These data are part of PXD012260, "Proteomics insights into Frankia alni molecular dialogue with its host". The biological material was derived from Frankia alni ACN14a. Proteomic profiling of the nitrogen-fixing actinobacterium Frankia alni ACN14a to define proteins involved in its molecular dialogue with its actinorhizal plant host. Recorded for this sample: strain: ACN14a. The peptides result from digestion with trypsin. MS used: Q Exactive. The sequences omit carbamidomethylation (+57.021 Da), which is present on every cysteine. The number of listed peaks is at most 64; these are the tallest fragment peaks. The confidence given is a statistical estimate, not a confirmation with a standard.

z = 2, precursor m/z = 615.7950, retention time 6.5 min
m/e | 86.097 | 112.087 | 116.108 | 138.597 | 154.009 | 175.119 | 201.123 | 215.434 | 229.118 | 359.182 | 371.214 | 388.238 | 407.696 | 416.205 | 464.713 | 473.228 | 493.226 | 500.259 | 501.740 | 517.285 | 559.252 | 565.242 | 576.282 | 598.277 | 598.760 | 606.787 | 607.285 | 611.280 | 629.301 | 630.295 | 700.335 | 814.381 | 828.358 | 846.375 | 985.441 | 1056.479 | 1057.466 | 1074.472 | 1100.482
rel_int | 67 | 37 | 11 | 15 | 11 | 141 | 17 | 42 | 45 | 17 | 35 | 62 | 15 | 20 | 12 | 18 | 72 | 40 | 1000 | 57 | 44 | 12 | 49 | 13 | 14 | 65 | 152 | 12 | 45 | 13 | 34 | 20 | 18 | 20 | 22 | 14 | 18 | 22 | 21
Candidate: LDGNNAEEGRR (confident, 99%)
Modified residues: none
Chemical formula: C47H79N19O20
Monoisotopic mass: 1229.5749 Da
Organism: Frankia alni
Residues whose order the peaks leave open: A6-E7, G9-R10
Assigned peaks: immonium L/I = 86.097, immonium R-NH3 = 112.087, y1 = 175.119, a2 = 201.123, b2 = 229.118, y6++ = 359.182, y3-NH3 = 371.214, y3 = 388.238, y7-NH3++ = 407.696, y7++ = 416.205, y8-NH3++ = 464.713, y8++ = 473.228, y9-NH3++ = 493.226, y4-NH3 = 500.259, y9++ = 501.740, y4 = 517.285, y10++ = 559.252, parent-H2O++ = 606.787, parent-NH3++ = 607.285, y5-NH3 = 629.301, y6-NH3 = 700.335, y7-NH3 = 814.381, y9-NH3 = 985.441, b10 = 1056.479, y10-NH3 = 1100.482